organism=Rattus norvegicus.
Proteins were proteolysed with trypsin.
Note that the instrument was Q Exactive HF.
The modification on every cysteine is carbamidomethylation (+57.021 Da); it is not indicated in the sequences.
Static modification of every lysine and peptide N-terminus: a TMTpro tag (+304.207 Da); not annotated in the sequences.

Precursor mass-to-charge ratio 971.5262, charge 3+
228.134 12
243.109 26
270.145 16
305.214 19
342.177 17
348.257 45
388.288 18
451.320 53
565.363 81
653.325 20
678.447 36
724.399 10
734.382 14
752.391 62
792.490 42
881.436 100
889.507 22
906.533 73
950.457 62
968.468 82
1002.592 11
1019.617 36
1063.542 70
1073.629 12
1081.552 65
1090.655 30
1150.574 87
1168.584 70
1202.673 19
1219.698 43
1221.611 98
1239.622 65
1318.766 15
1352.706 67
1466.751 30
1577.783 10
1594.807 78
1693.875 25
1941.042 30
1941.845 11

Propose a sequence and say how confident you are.
* TCSVESLSAINQVEALNNLNK - 99%

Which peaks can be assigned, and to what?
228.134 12 int. IN
243.109 26 int. NQ
270.145 16 ?
305.214 19 cleaved tag
342.177 17 int. NQV
348.257 45 ?
388.288 18 ?
451.320 53 y1
565.363 81 y2
653.325 20 b3
678.447 36 y3
724.399 10 a4
734.382 14 b4-H2O
752.391 62 b4
792.490 42 y4
881.436 100 b5
889.507 22 y5-NH3
906.533 73 y5
950.457 62 b6-H2O
968.468 82 b6
1002.592 11 y6-NH3
1019.617 36 y6
1063.542 70 b7-H2O
1073.629 12 y7-NH3
1081.552 65 b7
1090.655 30 y7
1150.574 87 b8-H2O
1168.584 70 b8
1202.673 19 y8-NH3
1219.698 43 y8
1221.611 98 b9-H2O
1239.622 65 b9
1318.766 15 y9
1352.706 67 b10
1466.751 30 b11
1577.783 10 b12-NH3
1594.807 78 b12
1693.875 25 b13
1941.042 30 ?
1941.845 11 ?

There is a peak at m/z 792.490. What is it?
The annotation at m/z 792.490 is y4, which stands for the last 4 residues (NLNK), charge 1+.

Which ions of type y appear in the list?
y1, y2, y3, y4, y5, y6, y7, y8 and y9.